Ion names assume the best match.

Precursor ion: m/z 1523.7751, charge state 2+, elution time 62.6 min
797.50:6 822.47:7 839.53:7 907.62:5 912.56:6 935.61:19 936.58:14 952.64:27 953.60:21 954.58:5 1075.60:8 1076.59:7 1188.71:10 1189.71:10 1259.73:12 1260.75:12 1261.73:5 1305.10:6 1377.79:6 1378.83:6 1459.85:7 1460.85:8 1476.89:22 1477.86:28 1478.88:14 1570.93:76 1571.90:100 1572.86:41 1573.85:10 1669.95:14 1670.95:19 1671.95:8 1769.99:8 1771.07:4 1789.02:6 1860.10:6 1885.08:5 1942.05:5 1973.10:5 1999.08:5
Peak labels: 797.50 -> y6 | 912.56 -> y7 +D | 1075.60 -> y8 +Y | 1188.71 -> y9 +L | 1259.73 -> y10 +A | 1570.93 -> y13 +PTL | 1669.95 -> y14 +V | 952.64 -> b7 | 1377.79 -> b12 | 1476.89 -> b13 +V | 935.61 -> b7-NH3 | 1459.85 -> b13-NH3 | 1769.99 -> b16-H2O | 936.58 -> b7-NH3 isotope | 953.60 -> b7 isotope | 1378.83 -> b12 isotope | 1460.85 -> b13-NH3 isotope
Proposed sequence: IYYWLNVPGGDVVPTLALYDTMQYVR (fairly confident)
Elemental formula: C144H212N32O39S
Monoisotopic mass: 3045.5310 Da
Mass error: +1.5 ppm
Bonds covered: 8 of 25
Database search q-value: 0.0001
Organism: Chlamydomonas reinhardtii
Order not fixed by the main ion series: I1-V7, P8-V12, P14-L16, T21-R26

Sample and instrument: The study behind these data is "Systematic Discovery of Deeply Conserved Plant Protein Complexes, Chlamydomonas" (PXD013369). The sample was taken from Chlamydomonas reinhardtii. The sample: run type: fraction series; material: whole cells; fraction: 50. The proteins were cleaved with trypsin. MS2 fragmentation method: CID. Expect fragment mass errors of up to 0.5 m/z.